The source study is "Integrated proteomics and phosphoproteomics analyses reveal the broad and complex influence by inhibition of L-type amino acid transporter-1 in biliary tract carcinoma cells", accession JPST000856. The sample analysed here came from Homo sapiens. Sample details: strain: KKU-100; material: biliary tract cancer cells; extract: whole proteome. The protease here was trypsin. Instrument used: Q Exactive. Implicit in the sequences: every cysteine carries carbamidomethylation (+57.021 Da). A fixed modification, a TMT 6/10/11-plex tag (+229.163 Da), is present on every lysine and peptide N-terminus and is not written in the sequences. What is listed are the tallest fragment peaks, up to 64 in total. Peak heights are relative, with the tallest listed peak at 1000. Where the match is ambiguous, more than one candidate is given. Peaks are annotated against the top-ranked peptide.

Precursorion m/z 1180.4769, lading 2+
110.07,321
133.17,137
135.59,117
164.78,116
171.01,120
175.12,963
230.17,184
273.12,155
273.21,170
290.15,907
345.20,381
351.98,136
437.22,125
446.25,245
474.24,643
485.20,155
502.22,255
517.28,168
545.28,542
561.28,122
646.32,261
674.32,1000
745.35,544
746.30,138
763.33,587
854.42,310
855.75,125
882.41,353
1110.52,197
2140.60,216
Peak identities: 175.12 y1, 290.15 y2, 502.22 y4, 763.33 y6, 345.20 b1, 474.24 b2, 545.28 b3, 674.32 b4, 745.35 b5, 882.41 b6, 1110.52 b8, 273.12 y2-NH3, 485.20 y4-NH3, 746.30 y6-NH3, 446.25 a2, 517.28 a3, 646.32 a4, 854.42 a6, 110.07 imm(H), 230.17 cleaved tag
Rank 1: DEAEAHIDY[Phospho]EDNFPDDR (prob. 0.99)
Modifications: phosphorylation on Y9
Monoisotopic mass: 2358.9481 Da
Protein: Sushi domain-containing protein 5 (SUSD5, O60279)
Residues: 200-216
Taxon: Homo sapiens